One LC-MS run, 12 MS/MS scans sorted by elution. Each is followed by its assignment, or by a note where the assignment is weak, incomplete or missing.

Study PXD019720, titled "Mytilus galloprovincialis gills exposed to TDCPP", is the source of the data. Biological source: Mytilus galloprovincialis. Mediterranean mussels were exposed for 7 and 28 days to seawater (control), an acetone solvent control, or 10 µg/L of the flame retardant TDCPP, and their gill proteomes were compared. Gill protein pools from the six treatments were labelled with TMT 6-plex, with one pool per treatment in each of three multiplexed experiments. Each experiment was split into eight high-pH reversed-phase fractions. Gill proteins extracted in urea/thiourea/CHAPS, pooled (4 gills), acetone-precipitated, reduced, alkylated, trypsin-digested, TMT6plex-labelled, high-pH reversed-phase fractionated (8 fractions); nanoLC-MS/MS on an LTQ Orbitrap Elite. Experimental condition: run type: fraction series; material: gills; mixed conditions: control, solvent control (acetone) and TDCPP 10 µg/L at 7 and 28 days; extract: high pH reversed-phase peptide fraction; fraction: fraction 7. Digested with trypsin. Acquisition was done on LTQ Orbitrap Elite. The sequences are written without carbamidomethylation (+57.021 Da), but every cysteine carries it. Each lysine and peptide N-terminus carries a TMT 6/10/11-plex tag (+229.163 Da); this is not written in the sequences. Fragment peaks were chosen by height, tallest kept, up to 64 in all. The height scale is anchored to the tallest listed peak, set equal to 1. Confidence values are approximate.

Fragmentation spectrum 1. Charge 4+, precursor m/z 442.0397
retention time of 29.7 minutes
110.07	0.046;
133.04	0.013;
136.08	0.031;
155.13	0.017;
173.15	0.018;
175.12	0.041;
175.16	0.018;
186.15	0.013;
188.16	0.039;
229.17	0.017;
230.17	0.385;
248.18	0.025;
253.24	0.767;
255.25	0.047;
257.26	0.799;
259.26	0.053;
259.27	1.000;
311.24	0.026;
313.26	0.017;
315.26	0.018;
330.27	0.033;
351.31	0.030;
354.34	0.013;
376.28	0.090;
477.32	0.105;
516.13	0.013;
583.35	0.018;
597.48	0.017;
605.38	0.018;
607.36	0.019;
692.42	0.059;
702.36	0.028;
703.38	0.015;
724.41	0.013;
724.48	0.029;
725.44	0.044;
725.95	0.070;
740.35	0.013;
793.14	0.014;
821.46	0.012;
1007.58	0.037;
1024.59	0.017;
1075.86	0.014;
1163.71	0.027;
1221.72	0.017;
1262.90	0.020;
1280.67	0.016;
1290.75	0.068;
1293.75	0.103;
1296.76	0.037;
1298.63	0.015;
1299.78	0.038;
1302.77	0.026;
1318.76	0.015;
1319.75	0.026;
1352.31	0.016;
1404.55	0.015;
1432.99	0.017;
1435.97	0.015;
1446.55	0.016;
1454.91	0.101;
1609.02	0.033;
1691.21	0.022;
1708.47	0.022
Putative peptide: KKESQTK (confidence 90%)
PTMs: only the fixed ones
Molecular formula: C67[13C]16H145N15[15N]4O21
Precursor error: +0.9 ppm
Observed mass: 1764.130 Da
Peaks accounted for:
230.17 → whole tag
376.28 → y1
477.32 → y2
605.38 → y3
692.42 → y4
821.46 → y5

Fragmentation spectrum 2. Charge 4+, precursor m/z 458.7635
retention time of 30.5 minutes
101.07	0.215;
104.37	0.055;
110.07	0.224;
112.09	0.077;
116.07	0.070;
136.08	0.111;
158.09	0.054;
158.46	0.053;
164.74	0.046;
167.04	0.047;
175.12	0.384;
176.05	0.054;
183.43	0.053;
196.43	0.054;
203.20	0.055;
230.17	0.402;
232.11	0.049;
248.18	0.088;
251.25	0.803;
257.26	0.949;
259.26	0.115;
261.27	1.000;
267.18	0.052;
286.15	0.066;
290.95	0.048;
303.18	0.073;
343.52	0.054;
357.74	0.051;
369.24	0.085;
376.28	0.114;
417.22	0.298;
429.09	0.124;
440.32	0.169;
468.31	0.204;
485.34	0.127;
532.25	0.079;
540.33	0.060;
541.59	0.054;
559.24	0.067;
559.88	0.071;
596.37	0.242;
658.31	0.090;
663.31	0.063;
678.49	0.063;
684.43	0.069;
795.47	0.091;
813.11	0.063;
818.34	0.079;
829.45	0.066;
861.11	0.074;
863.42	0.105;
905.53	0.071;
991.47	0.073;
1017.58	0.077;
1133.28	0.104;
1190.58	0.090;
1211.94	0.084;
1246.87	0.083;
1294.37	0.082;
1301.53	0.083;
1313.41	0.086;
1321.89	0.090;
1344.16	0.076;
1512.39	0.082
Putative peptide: RVQAQMKDNQR (confidence 98%)
PTMs: only the fixed ones
Molecular formula: C70[13C]8H136N24[15N]2O22S
Precursor error: -0.2 ppm
Observed mass: 1831.025 Da
Peaks accounted for:
101.07 → imm(Q)
112.09 → imm(R-NH3)
158.09 → y1-NH3
175.12 → y1
230.17 → whole tag
286.15 → y2-NH3
303.18 → y2
417.22 → y3
468.31 → b2-NH3
485.34 → b2
532.25 → y4
596.37 → b3-NH3
684.43 → b4
795.47 → b5-NH3

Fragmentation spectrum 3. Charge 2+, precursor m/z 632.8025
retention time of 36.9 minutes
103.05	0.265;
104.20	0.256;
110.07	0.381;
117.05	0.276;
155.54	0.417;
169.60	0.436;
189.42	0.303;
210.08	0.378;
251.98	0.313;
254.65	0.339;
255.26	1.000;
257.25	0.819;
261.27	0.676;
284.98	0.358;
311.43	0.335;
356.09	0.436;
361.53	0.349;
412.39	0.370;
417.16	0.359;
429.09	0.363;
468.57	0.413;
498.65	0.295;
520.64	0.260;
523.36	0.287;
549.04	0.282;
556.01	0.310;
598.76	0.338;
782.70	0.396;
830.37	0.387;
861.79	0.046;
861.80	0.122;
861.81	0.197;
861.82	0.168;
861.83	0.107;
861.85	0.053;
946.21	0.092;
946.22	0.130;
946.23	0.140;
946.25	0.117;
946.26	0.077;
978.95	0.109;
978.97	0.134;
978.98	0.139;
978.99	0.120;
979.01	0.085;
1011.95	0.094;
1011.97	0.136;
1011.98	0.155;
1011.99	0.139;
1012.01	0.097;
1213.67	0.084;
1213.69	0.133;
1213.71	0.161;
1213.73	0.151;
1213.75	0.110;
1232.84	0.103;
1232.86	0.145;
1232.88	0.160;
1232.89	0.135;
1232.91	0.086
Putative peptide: none found
Observed mass: 1263.590 Da

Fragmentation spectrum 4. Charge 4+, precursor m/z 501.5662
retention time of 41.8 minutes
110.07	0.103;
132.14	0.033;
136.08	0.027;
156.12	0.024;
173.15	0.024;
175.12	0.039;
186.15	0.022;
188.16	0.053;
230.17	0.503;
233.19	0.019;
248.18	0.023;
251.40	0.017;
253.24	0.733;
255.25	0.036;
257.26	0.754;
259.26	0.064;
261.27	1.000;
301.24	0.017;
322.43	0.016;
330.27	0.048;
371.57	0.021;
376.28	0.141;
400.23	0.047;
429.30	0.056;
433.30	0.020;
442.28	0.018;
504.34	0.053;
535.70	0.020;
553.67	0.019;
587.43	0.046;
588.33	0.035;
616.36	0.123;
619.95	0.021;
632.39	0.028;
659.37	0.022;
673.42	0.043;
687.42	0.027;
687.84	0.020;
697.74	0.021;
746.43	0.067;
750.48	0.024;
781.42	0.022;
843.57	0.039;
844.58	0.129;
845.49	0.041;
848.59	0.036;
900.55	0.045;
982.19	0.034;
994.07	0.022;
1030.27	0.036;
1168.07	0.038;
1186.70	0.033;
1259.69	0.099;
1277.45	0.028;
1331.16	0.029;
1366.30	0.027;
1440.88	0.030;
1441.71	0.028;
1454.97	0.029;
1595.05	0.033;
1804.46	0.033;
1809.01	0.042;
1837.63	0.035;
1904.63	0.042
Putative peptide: KPTDKNQQK (confidence 90%)
PTMs: only the fixed ones
Molecular formula: C77[13C]16H159N19[15N]4O24
Precursor error: +0.5 ppm
Observed mass: 2002.236 Da
Peaks accounted for:
230.17 → whole tag
376.28 → y1
504.34 → y2
587.43 → b1
632.39 → y3
746.43 → y4
900.55 → b4

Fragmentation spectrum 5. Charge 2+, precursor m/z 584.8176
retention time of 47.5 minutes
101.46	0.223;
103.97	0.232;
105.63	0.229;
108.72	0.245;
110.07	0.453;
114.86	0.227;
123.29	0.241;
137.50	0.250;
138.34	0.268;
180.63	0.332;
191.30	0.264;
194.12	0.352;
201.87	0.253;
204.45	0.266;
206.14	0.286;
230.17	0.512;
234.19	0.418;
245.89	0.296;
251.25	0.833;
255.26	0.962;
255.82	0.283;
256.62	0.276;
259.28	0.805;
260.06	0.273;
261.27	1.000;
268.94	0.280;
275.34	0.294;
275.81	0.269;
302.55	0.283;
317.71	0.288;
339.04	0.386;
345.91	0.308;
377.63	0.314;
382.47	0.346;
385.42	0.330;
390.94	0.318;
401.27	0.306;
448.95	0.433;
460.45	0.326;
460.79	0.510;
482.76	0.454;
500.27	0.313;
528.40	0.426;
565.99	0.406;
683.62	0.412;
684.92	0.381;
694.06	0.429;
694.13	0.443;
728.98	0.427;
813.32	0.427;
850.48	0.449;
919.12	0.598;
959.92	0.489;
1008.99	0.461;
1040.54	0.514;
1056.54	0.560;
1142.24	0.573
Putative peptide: unknown
Observed mass: 1167.621 Da

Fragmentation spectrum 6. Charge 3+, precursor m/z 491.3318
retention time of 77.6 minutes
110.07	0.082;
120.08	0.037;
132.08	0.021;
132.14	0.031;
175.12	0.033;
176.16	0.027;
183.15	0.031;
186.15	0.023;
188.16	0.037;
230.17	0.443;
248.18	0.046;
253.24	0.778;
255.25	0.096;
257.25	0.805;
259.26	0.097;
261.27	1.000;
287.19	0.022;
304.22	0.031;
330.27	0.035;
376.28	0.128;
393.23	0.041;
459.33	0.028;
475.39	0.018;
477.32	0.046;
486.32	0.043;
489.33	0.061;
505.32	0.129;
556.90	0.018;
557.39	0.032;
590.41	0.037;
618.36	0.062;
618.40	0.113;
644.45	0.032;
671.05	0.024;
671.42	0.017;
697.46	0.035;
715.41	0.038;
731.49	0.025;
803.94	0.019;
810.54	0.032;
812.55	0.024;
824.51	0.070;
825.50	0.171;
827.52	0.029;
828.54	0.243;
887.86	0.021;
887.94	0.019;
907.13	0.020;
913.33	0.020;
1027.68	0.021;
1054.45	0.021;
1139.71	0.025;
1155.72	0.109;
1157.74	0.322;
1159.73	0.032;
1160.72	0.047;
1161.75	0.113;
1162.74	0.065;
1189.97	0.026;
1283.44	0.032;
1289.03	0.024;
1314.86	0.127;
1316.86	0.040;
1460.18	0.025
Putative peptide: GKPIIEK (confidence 90%)
PTMs: only the fixed ones
Molecular formula: C60[13C]12H125N12[15N]3O16
Precursor error: -0.5 ppm
Observed mass: 1470.974 Da
Peaks accounted for:
230.17 → whole tag
287.19 → b1
376.28 → y1
505.32 → y2
618.40 → y3
644.45 → b2
731.49 → y4
828.54 → y5

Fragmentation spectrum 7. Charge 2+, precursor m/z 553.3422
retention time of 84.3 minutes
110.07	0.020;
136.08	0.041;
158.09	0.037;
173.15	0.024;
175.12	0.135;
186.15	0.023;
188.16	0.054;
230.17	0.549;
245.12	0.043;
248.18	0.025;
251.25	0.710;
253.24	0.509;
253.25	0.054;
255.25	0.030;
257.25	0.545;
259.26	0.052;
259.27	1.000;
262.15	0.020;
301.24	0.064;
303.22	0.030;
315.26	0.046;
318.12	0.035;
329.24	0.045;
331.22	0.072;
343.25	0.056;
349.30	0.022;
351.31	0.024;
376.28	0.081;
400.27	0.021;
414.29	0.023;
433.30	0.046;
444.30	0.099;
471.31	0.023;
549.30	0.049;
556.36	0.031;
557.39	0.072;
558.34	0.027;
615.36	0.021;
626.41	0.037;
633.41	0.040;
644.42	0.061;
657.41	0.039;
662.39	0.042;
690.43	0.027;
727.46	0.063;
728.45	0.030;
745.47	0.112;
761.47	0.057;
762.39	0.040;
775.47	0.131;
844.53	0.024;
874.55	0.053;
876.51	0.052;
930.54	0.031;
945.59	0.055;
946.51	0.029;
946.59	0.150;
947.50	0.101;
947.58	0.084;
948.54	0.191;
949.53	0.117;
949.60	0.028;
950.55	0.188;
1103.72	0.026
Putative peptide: TLISTVSR (confidence 95%)
PTMs: only the fixed ones
Molecular formula: C45[13C]4H89N12[15N]O15
Precursor error: -0.6 ppm
Observed mass: 1104.670 Da
Peaks accounted for:
158.09 → y1-NH3
175.12 → y1
230.17 → whole tag
245.12 → y2-NH3
262.15 → y2
303.22 → a1
331.22 → b1
444.30 → b2
549.30 → y5
557.39 → b3
626.41 → b4-H2O
644.42 → b4
662.39 → y6
727.46 → b5-H2O
745.47 → b5
775.47 → y7
844.53 → b6
Probably co-isolated: VAASLGK/2 at m/z 552.36, with y1 376.28, b2 400.27, y2 433.30, b3 471.31, b4 558.34, y4 633.41, b6 728.45

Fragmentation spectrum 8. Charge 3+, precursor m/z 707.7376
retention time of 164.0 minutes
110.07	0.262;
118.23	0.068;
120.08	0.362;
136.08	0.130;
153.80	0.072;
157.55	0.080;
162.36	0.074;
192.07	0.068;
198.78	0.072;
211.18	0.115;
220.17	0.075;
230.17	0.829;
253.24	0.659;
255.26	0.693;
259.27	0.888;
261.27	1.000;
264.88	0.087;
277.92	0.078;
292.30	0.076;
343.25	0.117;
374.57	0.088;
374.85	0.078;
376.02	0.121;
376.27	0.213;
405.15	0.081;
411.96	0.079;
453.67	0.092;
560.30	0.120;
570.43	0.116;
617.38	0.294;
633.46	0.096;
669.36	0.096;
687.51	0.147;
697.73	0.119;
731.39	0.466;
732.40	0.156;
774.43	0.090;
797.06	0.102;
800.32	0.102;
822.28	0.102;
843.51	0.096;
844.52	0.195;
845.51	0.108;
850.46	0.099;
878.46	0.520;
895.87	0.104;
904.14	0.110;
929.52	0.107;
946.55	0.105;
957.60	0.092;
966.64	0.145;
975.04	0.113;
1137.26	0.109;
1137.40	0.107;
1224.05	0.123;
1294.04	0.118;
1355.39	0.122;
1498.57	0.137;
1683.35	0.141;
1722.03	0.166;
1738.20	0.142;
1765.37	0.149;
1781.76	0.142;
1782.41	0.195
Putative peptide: TAGAGSGFLALTIDGPSK (confidence 85%) or something unlisted (confidence 15%)
PTMs: only the fixed ones
Molecular formula: C89[13C]8H159N21[15N]2O29
Precursor error: +1.3 ppm
Observed mass: 2120.191 Da
Peaks accounted for:
120.08 → imm(F)
230.17 → whole tag
376.27 → y1
617.38 → y4
731.39 → b7
732.40 → y5
845.51 → y6
850.46 → a8
878.46 → b8
929.52 → y7-NH3
946.55 → y7

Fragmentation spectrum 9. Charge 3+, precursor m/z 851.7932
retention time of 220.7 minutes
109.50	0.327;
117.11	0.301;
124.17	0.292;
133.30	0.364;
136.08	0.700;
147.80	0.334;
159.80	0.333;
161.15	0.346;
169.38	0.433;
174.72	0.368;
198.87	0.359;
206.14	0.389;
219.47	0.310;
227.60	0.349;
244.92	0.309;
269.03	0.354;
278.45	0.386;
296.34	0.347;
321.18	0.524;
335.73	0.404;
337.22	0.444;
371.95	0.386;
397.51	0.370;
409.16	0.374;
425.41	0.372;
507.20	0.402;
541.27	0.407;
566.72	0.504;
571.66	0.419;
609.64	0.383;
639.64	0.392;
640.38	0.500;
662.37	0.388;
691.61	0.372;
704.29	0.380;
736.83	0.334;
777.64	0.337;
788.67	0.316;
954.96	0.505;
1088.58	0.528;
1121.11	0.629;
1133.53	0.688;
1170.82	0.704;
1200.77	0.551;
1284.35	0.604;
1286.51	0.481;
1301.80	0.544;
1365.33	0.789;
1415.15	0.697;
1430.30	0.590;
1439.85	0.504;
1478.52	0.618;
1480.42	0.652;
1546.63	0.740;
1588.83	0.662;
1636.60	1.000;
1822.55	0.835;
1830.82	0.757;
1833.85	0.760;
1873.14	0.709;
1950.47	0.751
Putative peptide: no peptide assigned
Observed mass: 2552.358 Da

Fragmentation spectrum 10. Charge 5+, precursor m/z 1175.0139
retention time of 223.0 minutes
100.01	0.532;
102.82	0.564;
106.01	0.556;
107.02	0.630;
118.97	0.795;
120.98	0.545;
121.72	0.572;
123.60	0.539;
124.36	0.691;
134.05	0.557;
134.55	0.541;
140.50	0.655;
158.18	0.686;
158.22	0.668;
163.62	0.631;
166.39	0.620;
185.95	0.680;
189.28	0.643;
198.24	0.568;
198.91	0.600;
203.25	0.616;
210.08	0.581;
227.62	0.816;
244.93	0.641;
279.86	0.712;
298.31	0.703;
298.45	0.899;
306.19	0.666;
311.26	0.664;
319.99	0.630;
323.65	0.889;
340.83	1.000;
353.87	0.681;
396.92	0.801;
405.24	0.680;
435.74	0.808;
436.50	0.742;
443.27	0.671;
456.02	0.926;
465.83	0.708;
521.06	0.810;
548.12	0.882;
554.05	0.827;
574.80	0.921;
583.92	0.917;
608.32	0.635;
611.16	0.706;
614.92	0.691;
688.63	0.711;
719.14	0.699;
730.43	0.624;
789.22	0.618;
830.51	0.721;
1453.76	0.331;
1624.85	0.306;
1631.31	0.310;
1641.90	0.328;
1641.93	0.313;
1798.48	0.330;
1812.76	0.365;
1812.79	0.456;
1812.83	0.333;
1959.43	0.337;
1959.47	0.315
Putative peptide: none found
Observed mass: 5870.033 Da

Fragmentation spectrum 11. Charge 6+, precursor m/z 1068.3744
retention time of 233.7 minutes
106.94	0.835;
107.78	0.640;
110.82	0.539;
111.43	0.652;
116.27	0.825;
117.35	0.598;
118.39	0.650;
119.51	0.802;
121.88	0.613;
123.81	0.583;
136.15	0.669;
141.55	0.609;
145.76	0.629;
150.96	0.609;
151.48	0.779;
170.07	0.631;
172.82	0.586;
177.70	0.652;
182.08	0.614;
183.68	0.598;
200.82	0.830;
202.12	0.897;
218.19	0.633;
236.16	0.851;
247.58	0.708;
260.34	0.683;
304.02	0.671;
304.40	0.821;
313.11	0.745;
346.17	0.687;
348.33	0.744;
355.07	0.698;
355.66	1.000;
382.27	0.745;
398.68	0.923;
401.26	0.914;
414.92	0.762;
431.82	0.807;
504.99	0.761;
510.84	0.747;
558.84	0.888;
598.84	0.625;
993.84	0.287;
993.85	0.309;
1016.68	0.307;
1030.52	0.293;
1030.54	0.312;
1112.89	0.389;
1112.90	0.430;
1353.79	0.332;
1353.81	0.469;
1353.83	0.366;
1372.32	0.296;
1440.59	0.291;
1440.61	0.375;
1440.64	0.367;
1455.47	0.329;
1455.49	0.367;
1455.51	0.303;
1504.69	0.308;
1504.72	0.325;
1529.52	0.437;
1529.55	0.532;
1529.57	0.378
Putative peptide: not identified
Observed mass: 6404.203 Da

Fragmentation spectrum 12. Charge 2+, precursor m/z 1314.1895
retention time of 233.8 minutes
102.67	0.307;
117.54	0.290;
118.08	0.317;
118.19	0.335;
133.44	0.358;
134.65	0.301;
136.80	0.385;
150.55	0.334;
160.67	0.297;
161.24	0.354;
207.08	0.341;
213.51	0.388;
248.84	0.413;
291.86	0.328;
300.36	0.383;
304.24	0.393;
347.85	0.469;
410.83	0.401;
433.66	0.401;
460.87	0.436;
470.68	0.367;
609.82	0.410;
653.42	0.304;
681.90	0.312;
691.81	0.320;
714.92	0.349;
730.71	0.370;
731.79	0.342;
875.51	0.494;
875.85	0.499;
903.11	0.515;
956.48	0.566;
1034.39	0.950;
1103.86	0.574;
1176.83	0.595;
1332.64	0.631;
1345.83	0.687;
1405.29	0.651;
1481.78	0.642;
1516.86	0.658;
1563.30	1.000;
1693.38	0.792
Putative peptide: unassigned
Observed mass: 2626.364 Da